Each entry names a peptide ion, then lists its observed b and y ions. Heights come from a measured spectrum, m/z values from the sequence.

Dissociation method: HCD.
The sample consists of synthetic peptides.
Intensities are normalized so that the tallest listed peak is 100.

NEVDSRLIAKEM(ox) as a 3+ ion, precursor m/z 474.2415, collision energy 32
166.053	20	y1
244.093	17	b2
295.096	9	y2
343.161	3	b3
423.191	11	y3
438.752	3	y7++
482.268	68	y8++
494.228	36	y4
539.782	100	y9++
589.316	52	y10++
653.837	12	y11++

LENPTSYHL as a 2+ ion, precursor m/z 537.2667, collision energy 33
132.102	11	y1
243.134	100	b2
269.161	70	y2
357.177	13	b3
359.182	38	y6++
416.203	3	y7++
432.224	19	y3
519.256	24	y4
620.304	22	y5
717.357	91	y6
831.400	47	y7
942.432	6	b8
960.442	11	y8

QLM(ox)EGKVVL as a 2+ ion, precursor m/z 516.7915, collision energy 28
132.102	100	y1
231.170	100	y2
242.150	36	b2
330.239	4	y3
352.176	6	b6++
389.185	10	b3
396.220	34	y7++
401.710	32	b7++
451.244	40	b8++
452.762	10	y8++
458.334	8	y4
515.355	48	y5
518.228	4	b4
575.249	10	b5
644.398	44	y6
703.344	24	b6
791.433	86	y7
802.413	62	b7
901.481	20	b8
904.517	10	y8

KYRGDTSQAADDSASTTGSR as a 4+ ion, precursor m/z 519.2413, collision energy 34
175.119	11	y1
210.614	5	y4++
261.138	4	y5++
262.151	6	y2
304.654	2	y6++
310.661	3	b5++
319.172	66	y3
336.502	2	b9+++
360.181	2	b10+++
361.185	2	b6++
398.523	2	b11+++
404.701	9	b7++
420.220	100	y4
448.267	2	b3
465.876	3	b13+++
468.730	30	b8++
504.249	61	b9++
521.268	61	y5
539.767	41	b10++
597.281	38	b11++
608.300	94	y6
620.315	7	b5
633.781	1	y13++
654.794	56	b12++
679.337	15	y7
698.310	40	b13++
721.363	3	b6
733.829	9	b14++
766.369	4	y8
777.345	2	b15++
808.395	5	b7
881.396	2	y9
936.453	8	b8
1007.490	6	b9
1078.528	4	b10

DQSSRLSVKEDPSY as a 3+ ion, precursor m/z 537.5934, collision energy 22
182.081	67	y1
244.093	33	b2
269.113	7	y2
331.125	2	b3
366.166	8	y3
387.691	3	b7++
565.794	2	b10++
623.307	18	b11++
640.828	10	y11++
671.833	8	b12++
684.344	100	y12++
687.342	2	b6
715.350	85	b13++
738.330	2	y6
837.399	2	y7
873.442	7	b8

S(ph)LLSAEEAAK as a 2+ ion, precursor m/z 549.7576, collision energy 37
147.113	85	y1
218.150	64	y2
281.090	6	b2
289.187	100	y3
394.174	4	b3
418.230	76	y4
547.272	54	y5
618.309	63	y6
705.341	15	y7
818.425	8	y8

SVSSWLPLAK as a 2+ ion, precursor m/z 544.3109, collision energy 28
147.113	2	y1
187.108	37	b2
218.150	3	y2
274.140	6	b3
364.229	3	y6++
407.745	1	y7++
428.287	38	y4
451.261	2	y8++
541.371	16	y5
727.450	19	y6
814.482	17	y7
901.514	100	y8

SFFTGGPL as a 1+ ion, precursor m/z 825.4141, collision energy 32
229.155	100	y2
235.108	28	b2
286.176	28	y3
343.198	6	y4
382.176	14	b3
444.245	20	y5
483.224	6	b4
540.245	4	b5
591.314	7	y6
597.267	8	b6

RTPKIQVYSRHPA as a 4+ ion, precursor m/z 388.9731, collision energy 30
187.108	100	y2
242.156	11	b4++
258.156	30	b2
298.698	11	b5++
324.167	3	y3
357.530	3	y9+++
365.685	4	y6++
410.575	22	b10+++
412.261	2	b7++
415.219	7	y7++
456.262	31	b11+++
479.249	12	y8++
480.268	3	y4
483.304	41	b4
535.791	7	y9++
567.300	10	y5
596.388	4	b5
615.359	45	b10++
730.363	22	y6
829.432	11	y7
957.490	3	y8

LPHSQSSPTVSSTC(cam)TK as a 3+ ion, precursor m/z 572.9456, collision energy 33
147.113	4	y1
211.144	3	b2
248.160	7	y2
348.203	5	b3
369.182	2	b7++
391.689	1	y7++
408.191	10	y3
417.709	4	b8++
435.235	1	b4
468.233	4	b9++
490.740	18	y9++
509.239	15	y4
517.767	1	b10++
563.294	5	b5
596.271	29	y5
650.326	6	b6
683.303	100	y6
737.358	22	b7
782.371	31	y7
883.419	14	y8
935.458	18	b9
980.472	10	y9
1034.526	2	b10